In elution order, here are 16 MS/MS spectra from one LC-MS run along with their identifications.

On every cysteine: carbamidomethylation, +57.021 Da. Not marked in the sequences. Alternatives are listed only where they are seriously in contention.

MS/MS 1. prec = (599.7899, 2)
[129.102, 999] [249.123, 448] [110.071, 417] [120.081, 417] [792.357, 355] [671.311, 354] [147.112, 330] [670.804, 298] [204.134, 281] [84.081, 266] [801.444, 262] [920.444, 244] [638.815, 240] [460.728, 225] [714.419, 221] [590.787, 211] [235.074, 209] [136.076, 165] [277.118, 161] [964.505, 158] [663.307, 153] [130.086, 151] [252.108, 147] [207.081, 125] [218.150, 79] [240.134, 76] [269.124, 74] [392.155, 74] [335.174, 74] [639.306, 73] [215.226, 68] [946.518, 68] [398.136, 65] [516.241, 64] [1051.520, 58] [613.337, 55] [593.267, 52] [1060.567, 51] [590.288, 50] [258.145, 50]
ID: M[+15.9949]SYSPENVKK
Probability correct: 90%
Elemental formula: C51H83N13O18S
Precursor error: -3.9 ppm
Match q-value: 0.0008
Labelled peaks:
84.081	imm(K-NH3)
129.102	y1-H2O
130.086	y1-NH3
136.076	imm(Y)
147.112	y1
207.081	a2
235.074	b2
398.136	b3
590.787	parent-H2O(2+)
714.419	y6
801.444	y7
964.505	y8
Looks chimeric with: FEKEAQEMGK, 2+, precursor 598.78. Ions: y2 204.134, b2 277.118, y3 335.174, y6 663.307, y7 792.357, y8 920.444

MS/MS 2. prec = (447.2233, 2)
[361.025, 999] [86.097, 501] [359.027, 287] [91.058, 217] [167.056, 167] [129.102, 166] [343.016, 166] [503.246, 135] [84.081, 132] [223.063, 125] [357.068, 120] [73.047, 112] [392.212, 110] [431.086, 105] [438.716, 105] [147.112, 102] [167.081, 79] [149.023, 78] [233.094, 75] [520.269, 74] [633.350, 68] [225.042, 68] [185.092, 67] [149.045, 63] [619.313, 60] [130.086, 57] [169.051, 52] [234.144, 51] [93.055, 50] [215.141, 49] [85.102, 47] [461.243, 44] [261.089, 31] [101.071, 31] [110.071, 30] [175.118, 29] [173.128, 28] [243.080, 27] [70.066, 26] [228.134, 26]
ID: EMIQGTSK
Probability correct: 99%
Elemental formula: C36H64N10O14S
Precursor error: -0.4 ppm
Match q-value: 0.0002
Labelled peaks:
84.081	imm(K-NH3)
86.097	imm(L/I)
101.071	imm(Q)
129.102	y1-H2O
130.086	y1-NH3
147.112	y1
233.094	a2
234.144	y2
243.080	b2-H2O
261.089	b2
392.212	y4
503.246	y5-NH3
520.269	y5
633.350	y6

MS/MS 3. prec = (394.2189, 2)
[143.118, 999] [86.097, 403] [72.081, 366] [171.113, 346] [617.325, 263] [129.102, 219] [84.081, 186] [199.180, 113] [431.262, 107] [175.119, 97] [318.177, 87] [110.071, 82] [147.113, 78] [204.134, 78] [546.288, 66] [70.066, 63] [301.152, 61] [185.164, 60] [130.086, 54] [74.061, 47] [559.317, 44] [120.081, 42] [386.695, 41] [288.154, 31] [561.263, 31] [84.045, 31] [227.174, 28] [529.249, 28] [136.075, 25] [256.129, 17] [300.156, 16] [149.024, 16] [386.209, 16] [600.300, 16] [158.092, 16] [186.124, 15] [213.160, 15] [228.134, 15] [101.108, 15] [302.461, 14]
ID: AVADLNGK
Probability correct: 99%
Elemental formula: C33H58N10O12
Precursor error: -0.4 ppm
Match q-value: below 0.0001
Labelled peaks:
72.081	imm(V)
84.081	imm(K-NH3)
86.097	imm(L/I)
101.108	imm(K)
129.102	y1-H2O
130.086	y1-NH3
143.118	a2
147.113	y1
171.113	b2
186.124	y2-H2O
204.134	y2
228.134	int. LN
300.156	int. ADL
301.152	y3-NH3
318.177	y3
431.262	y4
546.288	y5
600.300	y6-NH3
617.325	y6

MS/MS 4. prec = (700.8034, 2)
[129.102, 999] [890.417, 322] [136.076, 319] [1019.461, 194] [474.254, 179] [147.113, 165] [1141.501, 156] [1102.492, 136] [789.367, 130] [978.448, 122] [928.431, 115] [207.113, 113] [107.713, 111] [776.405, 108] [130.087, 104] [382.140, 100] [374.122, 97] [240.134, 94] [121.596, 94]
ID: YAM[+15.9949]ETNDNLGEK
Probability correct: 90%
Elemental formula: C57H89N15O24S
Precursor error: -0.2 ppm
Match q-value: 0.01
Labelled peaks:
129.102	y1-H2O
130.087	y1-NH3
136.076	imm(Y)
147.113	y1
207.113	a2
382.140	b3
789.367	y7
890.417	y8
1019.461	y9
1102.492	y10-CH4SO

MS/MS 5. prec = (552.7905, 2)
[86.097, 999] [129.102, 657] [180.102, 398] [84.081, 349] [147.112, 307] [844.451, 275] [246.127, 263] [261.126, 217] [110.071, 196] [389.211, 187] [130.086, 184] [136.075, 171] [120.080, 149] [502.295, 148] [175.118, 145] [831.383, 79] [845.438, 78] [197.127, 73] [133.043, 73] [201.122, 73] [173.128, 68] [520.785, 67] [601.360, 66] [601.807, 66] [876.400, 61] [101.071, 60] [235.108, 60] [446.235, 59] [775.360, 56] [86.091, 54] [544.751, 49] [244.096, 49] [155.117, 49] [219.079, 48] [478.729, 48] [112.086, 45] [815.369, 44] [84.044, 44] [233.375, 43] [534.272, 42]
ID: IM[+15.9949]NEVINQK
Probability correct: 99%
Elemental formula: C46H81N13O16S
Precursor error: +1.8 ppm
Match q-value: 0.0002
Labelled peaks:
84.044	imm(E-H2O)
84.081	imm(K-NH3)
86.097	imm(L/I)
101.071	imm(Q)
129.102	y1-H2O
130.086	y1-NH3
147.112	y1
197.127	b2-CH4SO
261.126	b2
389.211	y3
502.295	y4
520.785	parent-CH4SO(2+)
601.360	y5
844.451	y7

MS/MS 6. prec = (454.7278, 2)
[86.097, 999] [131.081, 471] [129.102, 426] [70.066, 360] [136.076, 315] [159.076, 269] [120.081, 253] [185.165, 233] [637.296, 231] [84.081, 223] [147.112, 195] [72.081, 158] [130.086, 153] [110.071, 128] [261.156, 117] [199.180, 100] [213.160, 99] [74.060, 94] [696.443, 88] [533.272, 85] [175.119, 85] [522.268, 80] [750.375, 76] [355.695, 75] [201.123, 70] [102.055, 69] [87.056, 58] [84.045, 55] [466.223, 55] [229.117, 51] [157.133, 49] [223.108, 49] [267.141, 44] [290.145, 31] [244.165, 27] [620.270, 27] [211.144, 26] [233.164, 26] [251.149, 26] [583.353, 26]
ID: SAIDNFNK
Probability correct: 99%
Elemental formula: C39H61N11O14
Precursor error: +1.2 ppm
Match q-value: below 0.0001
Labelled peaks:
84.081	imm(K-NH3)
86.097	imm(L/I)
87.056	imm(N)
120.081	imm(F)
129.102	y1-H2O
130.086	y1-NH3
131.081	a2
147.112	y1
159.076	b2
201.123	int. ID-CO
229.117	int. ID
244.165	a3
261.156	y2
522.268	y4
620.270	y5-NH3
637.296	y5
750.375	y6

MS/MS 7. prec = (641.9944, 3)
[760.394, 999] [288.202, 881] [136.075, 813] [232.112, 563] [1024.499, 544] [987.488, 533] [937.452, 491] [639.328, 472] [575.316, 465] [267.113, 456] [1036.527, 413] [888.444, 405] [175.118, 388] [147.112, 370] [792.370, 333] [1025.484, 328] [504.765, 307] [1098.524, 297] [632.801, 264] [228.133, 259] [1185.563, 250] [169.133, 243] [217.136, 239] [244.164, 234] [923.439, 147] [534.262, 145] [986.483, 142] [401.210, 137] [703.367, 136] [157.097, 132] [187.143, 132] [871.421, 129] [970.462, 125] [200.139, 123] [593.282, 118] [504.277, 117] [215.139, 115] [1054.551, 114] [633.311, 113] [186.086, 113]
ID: IM[+15.9949]IHQPSGGVQGQATDIR
Probability correct: 99%
Elemental formula: C80H134N26O27S
Precursor error: -1.0 ppm
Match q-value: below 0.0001
Labelled peaks:
175.118	y1
288.202	y2
504.277	y4
575.316	y5
639.328	b5
703.367	y6
760.394	y7
871.421	y8-NH3
888.444	y8
937.452	b9
1036.527	b10

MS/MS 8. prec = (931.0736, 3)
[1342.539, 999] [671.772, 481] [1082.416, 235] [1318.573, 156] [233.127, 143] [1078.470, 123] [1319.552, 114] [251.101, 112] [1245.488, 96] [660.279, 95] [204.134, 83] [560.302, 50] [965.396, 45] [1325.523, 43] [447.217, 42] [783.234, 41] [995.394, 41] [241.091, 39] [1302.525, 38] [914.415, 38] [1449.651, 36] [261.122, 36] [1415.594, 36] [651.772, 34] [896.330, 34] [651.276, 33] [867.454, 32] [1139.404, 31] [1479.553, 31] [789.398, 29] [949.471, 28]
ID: DYTNNDKNINGSIPYSCCDINEGK
Probability correct: 90%
Elemental formula: C114H175N33O45S2
Precursor error: +4.6 ppm
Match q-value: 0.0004
Labelled peaks:
204.134	y2
233.127	int. PY-CO
251.101	a2
261.122	int. PY
447.217	y4
560.302	y5
660.279	b12-NH3(2+)
671.772	y11(2+)
965.396	b8
995.394	y8
1078.470	b9
1082.416	y9
1245.488	y10
1318.573	b12-H2O
1319.552	b12-NH3
1325.523	y11-NH3
1342.539	y11
1449.651	b13

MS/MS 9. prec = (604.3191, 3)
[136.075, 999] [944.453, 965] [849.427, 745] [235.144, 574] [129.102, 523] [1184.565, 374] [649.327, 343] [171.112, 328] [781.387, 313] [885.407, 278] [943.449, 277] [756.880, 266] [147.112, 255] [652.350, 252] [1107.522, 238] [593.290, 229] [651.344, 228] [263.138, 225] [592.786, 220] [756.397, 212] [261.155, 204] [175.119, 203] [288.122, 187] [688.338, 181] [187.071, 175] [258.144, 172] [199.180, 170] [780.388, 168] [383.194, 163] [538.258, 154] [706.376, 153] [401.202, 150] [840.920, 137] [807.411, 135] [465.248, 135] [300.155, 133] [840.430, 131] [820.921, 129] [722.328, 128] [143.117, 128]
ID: IGETLIGNKYEQGFGGK
Probability correct: 99%
Elemental formula: C81H127N21O26
Precursor error: +5.2 ppm
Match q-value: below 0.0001
Labelled peaks:
129.102	y1-H2O
136.075	imm(Y)
143.117	a2
147.112	y1
171.112	b2
187.071	int. GE
261.155	y3
300.155	b3
383.194	b4-H2O
401.202	b4
465.248	y5
592.786	y11(2+)
593.290	y11(2+)+i
649.327	y12(2+)
756.397	y14(2+)
820.921	y15(2+)
840.920	y16-NH3(2+)
849.427	y16(2+)
885.407	y8
1184.565	y11

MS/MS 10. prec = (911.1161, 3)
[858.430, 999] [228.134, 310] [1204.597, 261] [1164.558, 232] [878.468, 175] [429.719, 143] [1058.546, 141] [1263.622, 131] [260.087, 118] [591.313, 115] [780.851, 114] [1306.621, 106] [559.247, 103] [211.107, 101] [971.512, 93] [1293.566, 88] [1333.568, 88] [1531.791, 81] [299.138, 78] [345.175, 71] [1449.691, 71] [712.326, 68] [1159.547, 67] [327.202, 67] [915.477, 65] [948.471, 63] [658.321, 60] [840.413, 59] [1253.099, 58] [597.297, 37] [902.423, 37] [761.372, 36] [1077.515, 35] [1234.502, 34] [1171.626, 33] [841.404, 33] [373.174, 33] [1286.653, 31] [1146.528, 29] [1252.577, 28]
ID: VQVSNIVHEM[+15.9949]EYDLSLPGNTQVDK
Probability correct: 90%
Elemental formula: C117H187N31O42S
Precursor error: +3.4 ppm
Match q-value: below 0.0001
Labelled peaks:
211.107	b2-NH3
228.134	b2
327.202	b3
429.719	y8(2+)
597.297	int. PGNTQV
761.372	y7
780.851	b13(2+)
840.413	y8-H2O
841.404	y8-NH3
858.430	y8
971.512	y9
1058.546	y10
1159.547	y20(2+)
1171.626	y11
1286.653	y12

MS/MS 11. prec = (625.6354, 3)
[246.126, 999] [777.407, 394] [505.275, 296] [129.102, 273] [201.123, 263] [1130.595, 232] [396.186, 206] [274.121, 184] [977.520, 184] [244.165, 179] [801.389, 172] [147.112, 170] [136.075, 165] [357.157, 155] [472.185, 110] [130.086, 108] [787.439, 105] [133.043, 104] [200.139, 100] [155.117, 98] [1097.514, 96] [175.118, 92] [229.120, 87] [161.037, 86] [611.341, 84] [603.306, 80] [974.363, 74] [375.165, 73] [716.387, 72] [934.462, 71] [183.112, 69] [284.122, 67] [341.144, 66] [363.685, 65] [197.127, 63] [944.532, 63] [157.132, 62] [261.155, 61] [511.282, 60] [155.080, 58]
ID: CIPGEGMPVWKDPFNK
Probability correct: 90%
Elemental formula: C85H127N21O23S2
Precursor error: -0.6 ppm
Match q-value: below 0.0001
Labelled peaks:
129.102	y1-H2O
130.086	y1-NH3
133.043	a1
147.112	y1
155.080	int. PG
197.127	int. PV
246.126	a2
261.155	y2
274.121	b2
284.122	int. PGE
341.144	int. PGEG
472.185	int. PGEGM
505.275	y4
801.389	y14(2+)
1130.595	y9

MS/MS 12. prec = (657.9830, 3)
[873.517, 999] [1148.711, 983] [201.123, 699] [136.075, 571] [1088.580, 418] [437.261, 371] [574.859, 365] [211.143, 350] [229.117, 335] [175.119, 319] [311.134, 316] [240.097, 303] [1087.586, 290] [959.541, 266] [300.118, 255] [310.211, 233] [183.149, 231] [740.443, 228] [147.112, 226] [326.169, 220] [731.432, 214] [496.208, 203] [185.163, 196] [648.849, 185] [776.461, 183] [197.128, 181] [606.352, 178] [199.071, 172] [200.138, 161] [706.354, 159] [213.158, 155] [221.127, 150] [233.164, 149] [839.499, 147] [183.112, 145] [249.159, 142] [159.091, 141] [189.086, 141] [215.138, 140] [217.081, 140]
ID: DTTFAEAM[+15.9949]SEPGLAFVAAK
Probability correct: 90%
Elemental formula: C87H134N20O30S
Precursor error: -1.2 ppm
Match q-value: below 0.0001
Labelled peaks:
147.112	y1
189.086	a2
199.071	b2-H2O
200.138	y2-H2O
201.123	y2-NH3
217.081	b2
300.118	b3-H2O
437.261	y9(2+)
606.352	y6
776.461	y8
873.517	y9

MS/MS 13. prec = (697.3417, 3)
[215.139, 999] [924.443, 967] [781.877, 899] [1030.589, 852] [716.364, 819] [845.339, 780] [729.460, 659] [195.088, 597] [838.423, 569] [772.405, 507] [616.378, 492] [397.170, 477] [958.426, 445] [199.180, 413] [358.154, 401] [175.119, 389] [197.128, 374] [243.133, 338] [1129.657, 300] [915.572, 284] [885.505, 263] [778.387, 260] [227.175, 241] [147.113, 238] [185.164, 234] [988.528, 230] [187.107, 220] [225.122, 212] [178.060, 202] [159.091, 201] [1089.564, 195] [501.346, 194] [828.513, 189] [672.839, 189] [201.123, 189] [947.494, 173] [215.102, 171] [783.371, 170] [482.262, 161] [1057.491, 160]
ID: EIGDLMSGRPFDWSPQVR
Probability correct: 90%
Elemental formula: C92H140N26O28S
Precursor error: -0.9 ppm
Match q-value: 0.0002
Labelled peaks:
159.091	imm(W)
175.119	y1
215.139	a2
225.122	b2-H2O
243.133	b2
397.170	b4-H2O
672.839	y11(2+)
716.364	y12(2+)
772.405	y6
781.877	y13(2+)
838.423	y14(2+)
924.443	y16(2+)
Looks chimeric with: GHYTEGAELVDSVLDVVRK, 3+, precursor 696.36. Ions: y1 147.113, b2 195.088, y4 501.346, y5 616.378, y6 729.460, b8 845.339, b9 958.426, y9 1030.589, b10 1057.491, y10 1129.657

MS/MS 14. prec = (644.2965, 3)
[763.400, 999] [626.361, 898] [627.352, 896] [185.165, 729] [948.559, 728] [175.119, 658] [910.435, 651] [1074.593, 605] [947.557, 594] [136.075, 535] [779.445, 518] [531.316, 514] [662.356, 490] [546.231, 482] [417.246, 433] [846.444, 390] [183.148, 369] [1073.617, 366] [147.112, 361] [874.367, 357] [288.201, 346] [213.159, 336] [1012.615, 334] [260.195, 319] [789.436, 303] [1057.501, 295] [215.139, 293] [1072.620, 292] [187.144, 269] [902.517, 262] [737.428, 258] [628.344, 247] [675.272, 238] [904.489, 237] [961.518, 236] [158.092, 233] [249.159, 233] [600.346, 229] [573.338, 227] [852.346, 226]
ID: NAM[+15.9949]NVEQAFM[+15.9949]TMAAEIK
Probability correct: 99%
Elemental formula: C80H131N21O28S3
Precursor error: +2.2 ppm
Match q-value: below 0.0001
Labelled peaks:
147.112	y1
158.092	a2
260.195	y2
531.316	y5
546.231	b5
662.356	y6
675.272	b6
763.400	y7
874.367	b8
910.435	y8
1057.501	y9

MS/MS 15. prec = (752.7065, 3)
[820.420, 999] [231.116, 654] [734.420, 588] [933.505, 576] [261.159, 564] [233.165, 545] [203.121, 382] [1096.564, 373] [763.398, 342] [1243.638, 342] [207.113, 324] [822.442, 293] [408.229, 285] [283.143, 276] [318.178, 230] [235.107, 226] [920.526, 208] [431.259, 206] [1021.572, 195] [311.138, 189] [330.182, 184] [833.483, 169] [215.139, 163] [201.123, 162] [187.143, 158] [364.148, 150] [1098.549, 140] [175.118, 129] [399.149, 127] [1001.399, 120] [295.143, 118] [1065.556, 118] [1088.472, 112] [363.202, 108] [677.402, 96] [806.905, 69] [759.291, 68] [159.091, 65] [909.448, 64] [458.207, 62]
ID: MVVPADDSCLFTSVGFVLNGK
Probability correct: 99%
Elemental formula: C100H158N24O31S2
Precursor error: +0.5 ppm
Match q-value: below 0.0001
Labelled peaks:
203.121	a2
231.116	b2
318.178	y3
330.182	b3
399.149	int. PADD
431.259	y4
677.402	y6
734.420	y7
833.483	y8
920.526	y9
1021.572	y10
1088.472	b10
Looks chimeric with: LFFYLGPYQEVK, 2+, precursor 752.40. Ions: b2 261.159, b3 408.229, y6 763.398, y7 820.420, y8 933.505, y9 1096.564, y10 1243.638

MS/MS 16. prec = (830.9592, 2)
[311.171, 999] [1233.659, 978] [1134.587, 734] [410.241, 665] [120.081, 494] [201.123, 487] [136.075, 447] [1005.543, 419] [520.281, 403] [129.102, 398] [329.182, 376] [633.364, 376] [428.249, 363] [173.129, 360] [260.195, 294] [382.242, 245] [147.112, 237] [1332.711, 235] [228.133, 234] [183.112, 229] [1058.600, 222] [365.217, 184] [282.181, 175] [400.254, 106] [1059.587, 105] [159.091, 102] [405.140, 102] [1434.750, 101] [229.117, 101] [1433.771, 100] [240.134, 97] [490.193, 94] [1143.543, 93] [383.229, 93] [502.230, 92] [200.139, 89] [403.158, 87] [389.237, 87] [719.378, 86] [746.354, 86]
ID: AGVTVVECLVIMELK
Probability correct: 90%
Elemental formula: C73H129N17O22S2
Precursor error: +6.0 ppm
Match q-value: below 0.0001
Labelled peaks:
129.102	y1-H2O
147.112	y1
173.129	int. VT-CO
183.112	int. VT-H2O
200.139	a3
201.123	int. VT
228.133	b3
229.117	int. VE
260.195	y2
311.171	b4-H2O
329.182	b4
389.237	y3
400.254	a5
410.241	b5-H2O
428.249	b5
502.230	int. VECL
520.281	y4
633.364	y5
1005.543	y8
1134.587	y9
1233.659	y10
1332.711	y11
1433.771	y12

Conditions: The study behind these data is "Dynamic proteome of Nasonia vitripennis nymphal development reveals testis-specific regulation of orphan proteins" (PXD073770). Source species: Nasonia vitripennis. The protein sample was treated with trypsin for digestion. The instrument in this experiment was Q Exactive HF.